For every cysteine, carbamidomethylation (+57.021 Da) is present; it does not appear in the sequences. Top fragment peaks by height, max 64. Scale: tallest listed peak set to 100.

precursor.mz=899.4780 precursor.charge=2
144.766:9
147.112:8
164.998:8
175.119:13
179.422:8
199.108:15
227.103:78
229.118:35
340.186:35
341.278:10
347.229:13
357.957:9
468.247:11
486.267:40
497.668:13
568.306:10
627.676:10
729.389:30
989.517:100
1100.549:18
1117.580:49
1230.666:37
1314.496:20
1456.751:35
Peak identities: 147.112 = y1; 347.229 = y3; 989.517 = y9; 1117.580 = y10; 1230.666 = y11; 1456.751 = y13; 229.118 = b2; 568.306 = b5; 1100.549 = y10-17; 199.108 = internal-PE-28; 227.103 = internal-PE; 340.186 = internal-LPE; 468.247 = internal-PELQ
Possible identities:
#1 LDLPELQGEIDEVSIK	very likely, 90%
Calculated mass: 1796.9408 Da | Matched intensity: 73% | Backbone bonds with an ion: 7 of 15 | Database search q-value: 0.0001 | Observed mass: 1796.941 Da | Residues whose order the peaks leave open: L1-D2, P4-E5, G8-V13, S14-I15

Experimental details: The study's record names Spodoptera frugiperda and Trichoplusia ni. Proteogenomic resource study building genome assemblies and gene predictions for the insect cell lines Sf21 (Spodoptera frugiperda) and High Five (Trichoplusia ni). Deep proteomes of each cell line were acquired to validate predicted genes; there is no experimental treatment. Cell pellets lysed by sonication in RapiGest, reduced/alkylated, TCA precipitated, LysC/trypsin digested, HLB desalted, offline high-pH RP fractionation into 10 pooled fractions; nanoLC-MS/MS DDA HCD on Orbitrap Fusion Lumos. The sample: strain: High Five; material: cells; extract: tryptic peptides, high pH reversed-phase prefractionated; method: MaxQuant Andromeda peak list, HCD FTMS. Proteins were subjected to digestion with trypsin. Note that fragments of known charge are reported as if singly charged.